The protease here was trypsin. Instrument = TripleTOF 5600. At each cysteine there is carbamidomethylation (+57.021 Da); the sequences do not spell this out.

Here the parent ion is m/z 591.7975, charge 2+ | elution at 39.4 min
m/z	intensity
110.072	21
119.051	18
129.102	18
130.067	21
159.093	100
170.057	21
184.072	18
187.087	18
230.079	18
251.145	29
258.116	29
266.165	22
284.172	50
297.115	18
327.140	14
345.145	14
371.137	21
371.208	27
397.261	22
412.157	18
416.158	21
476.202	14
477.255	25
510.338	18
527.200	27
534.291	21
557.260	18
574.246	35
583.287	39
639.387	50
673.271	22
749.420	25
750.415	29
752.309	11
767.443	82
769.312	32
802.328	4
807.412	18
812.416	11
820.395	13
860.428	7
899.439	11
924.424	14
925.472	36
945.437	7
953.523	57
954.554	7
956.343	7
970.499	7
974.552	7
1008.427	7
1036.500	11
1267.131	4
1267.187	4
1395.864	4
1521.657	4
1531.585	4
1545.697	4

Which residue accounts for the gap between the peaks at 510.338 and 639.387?
The spacing of 129.049 matches glutamate (E), whose residue mass is 129.043.

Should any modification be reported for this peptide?
None.

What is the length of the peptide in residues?
It has 9 residues.

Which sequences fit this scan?
1) DNWQELIHK | 99%

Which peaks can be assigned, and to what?
110.072: immonium H
129.102: y1-H2O
159.093: immonium W
230.079: b2
266.165: y2-H2O
284.172: y2
397.261: y3
416.158: b3
477.255: y7++
510.338: y4
527.200: b4-NH3
534.291: y8++
583.287: precursor-NH3++
639.387: y5
673.271: b5
749.420: y6-H2O
750.415: y6-NH3
767.443: y6
769.312: b6-NH3
899.439: b7
953.523: y7
1036.500: b8

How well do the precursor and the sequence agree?
Compared with the calculated m/z (591.7987), the error amounts to -2.1 ppm.

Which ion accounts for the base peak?
The annotation at m/z 159.093 is immonium W, which stands for the immonium ion of tryptophan.

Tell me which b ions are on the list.
b2, b3, b5, b7 and b8.